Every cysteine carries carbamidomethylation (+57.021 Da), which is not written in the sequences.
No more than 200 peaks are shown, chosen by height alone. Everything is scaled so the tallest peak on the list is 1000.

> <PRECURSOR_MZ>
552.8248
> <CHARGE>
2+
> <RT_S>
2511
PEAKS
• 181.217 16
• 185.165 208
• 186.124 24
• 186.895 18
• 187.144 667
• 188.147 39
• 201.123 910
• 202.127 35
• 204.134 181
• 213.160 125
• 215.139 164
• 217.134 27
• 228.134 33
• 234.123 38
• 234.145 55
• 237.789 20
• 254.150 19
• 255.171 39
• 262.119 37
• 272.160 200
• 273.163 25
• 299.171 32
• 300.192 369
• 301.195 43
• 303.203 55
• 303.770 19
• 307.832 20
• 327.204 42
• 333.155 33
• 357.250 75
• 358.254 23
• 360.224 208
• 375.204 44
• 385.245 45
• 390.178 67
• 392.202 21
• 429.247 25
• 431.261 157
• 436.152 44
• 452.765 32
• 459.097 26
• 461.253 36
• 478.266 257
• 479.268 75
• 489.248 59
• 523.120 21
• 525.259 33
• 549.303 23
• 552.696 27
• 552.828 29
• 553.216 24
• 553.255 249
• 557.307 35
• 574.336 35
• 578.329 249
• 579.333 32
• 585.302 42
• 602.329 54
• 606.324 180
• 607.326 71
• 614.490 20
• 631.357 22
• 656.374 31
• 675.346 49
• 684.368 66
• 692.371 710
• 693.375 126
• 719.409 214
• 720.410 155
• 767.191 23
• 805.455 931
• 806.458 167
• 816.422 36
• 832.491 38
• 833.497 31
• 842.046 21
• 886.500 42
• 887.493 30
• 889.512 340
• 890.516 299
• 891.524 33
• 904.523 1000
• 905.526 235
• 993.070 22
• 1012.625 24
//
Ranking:
* SIVLNFAGVGK | confident
Mods: none | Formula: C51H85N13O14 | Explained intensity: 59% | Protein: ATP synthase subunit gamma (CTHT_0057740, G0SCM3) | Residues: 147-157 | Measured neutral mass: 1103.635 Da | Order not shown by the fragments: S1-I2, G10-K11
Identified fragments: 204.134 -> y_2 | 303.203 -> y_3 | 360.224 -> y_4 | 431.261 -> y_5 | 578.329 -> y_6 | 692.371 -> y_7 | 805.455 -> y_8 | 904.523 -> y_9 | 452.765 -> y_9 2+ | 201.123 -> b_2 | 300.192 -> b_3 | 186.124 -> y_2-H2O | 675.346 -> y_7-NH3 | 656.374 -> b_6-H2O | 552.828 -> p 2+ | 185.165 -> internal-IV-CO | 213.160 -> internal-IV | 228.134 -> internal-LN | 234.123 -> internal-NF-CO | 262.119 -> internal-NF | 327.204 -> internal-VLN | 333.155 -> internal-NFA | 375.204 -> internal-LNF | 390.178 -> internal-NFAG | 202.127 -> b_2 isotope | 301.195 -> b_3 isotope | 579.333 -> y_6 isotope | 693.375 -> y_7 isotope | 806.458 -> y_8 isotope | 905.526 -> y_9 isotope

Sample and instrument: Material from Thermochaetoides thermophila was analysed. Experimental condition: material: purified mitochondrial complex I. Proteolysis: trypsin. The measurements used Orbitrap Fusion Lumos as the mass spectrometer and HCD for fragmentation.